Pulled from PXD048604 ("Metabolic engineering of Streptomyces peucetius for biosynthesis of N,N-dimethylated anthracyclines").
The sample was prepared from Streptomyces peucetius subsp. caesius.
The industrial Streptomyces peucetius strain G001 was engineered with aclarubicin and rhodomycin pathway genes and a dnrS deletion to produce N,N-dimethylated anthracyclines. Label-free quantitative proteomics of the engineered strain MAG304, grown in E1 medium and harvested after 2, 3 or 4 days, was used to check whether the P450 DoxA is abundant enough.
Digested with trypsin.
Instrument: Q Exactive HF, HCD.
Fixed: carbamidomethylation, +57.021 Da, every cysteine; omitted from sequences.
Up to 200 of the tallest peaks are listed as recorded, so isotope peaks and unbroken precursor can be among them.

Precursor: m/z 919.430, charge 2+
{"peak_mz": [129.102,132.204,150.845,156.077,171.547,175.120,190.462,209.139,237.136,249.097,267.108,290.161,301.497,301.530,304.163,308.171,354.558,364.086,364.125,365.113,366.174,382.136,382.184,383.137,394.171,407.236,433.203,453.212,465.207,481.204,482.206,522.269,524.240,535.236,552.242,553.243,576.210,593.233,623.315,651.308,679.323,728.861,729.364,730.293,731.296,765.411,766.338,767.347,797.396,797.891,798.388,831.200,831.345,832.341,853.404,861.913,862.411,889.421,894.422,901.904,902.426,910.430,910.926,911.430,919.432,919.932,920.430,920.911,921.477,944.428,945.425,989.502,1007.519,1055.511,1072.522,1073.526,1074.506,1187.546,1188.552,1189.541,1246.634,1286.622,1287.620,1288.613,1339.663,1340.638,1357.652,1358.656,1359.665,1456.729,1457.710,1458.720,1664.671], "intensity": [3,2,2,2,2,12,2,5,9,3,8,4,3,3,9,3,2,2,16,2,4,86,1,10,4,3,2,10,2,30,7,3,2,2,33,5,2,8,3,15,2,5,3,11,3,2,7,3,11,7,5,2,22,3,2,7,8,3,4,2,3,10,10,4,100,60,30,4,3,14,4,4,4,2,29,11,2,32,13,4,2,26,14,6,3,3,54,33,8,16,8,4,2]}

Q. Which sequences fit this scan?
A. DEHVAVDKITHCEER
Assignment confidence: 99%
Also possible: n/a

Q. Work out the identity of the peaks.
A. 919.43 parent^2, 382.14 b3, 919.93 parent^2 iso1, 1357.65 y11, 552.24 b5, 1358.66 y11 iso1, 1187.55 y9, 481.20 b4, 920.43 parent^2 iso2, 1072.52 y8, 1286.62 y10, 831.35 y6, 1456.73 y12, 364.13 b3-H2O, 651.31 b6, 944.43 y7, 1287.62 y10 iso1, 1188.55 y9 iso1, 175.12 y1, 730.29 y5, 1073.53 y8 iso1, 797.40 y13^2, 910.43 parent-H2O^2, 910.93 parent-H2O^2 iso1, 453.21 a4, 383.14 b3 iso1, 304.16 y2, 237.14 internal-HV, 1359.67 y11 iso2, 862.41 y14^2 iso1, 267.11 internal-EH, 593.23 y4, 482.21 b4 iso1, 766.34 b7, 797.89 y13^2 iso1, 861.91 y14^2, 1288.61 y10 iso2, 209.14 internal-HV-CO, 798.39 y13^2 iso2, 553.24 b5 iso1, 728.86 y12^2, 894.42 b8, 1007.52 b9, 989.50 b9-H2O, 911.43 parent-H2O^2 iso2, 945.43 y7 iso1, 767.35 b7 iso1, 1340.64 y11-NH3, 731.30 y5 iso1, 249.10 internal-EH-H2O, 729.36 y12^2 iso1, 623.32 b11^2, 308.17 internal-HVA, 1339.66 y11-H2O, 433.20 y3, 853.40 y14-NH3^2, 679.32 y11^2, 576.21 y4-NH3, 1055.51 y8-NH3

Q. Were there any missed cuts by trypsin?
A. Uncut after K8; total 1.

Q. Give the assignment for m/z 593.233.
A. The signal at m/z 593.233 is annotated y4: the last 4 residues (CEER), charge 1+.

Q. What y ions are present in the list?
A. y1, y2, y3, y4, y5, y6, y7, y8, y9, y10, y11, y12, y13 and y14.